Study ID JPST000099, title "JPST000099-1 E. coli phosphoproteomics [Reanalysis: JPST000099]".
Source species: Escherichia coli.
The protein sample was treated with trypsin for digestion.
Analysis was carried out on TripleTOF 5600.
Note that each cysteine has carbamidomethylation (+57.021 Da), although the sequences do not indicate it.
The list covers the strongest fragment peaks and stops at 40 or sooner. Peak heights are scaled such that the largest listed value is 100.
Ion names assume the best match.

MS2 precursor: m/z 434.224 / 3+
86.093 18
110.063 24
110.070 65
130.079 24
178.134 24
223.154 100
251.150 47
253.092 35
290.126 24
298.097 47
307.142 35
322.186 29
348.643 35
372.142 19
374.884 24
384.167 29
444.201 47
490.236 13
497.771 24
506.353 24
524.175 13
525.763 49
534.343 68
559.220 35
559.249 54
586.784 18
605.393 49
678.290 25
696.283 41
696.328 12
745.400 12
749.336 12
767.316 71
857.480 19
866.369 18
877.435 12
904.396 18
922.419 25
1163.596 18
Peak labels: y2 = 307.14, y3 = 444.20, y4 = 559.22, y5 = 696.28, y5(2+) = 348.64, y6 = 767.32, y6(2+) = 384.17, y8(2+) = 490.24, y9(2+) = 525.76, y10 = 1163.60, b2 = 251.15, b3 = 322.19, b5 = 534.34, b9(2+) = 497.77, y5-H2O = 678.29, a2 = 223.15, internal-HD = 253.09, internal-HC = 298.10, Imm-H = 110.07
Best match: HIALVAHDHCK
Confidence in the match: near certain
Mods: only the fixed ones
Formula: C56H89N19O15S
Calculated monoisotopic mass: 1299.6506 Da
Intensity explained: 65%
Source protein: Methylglyoxal synthase (mgsA, P0A732)
Neutral mass: 1299.650 Da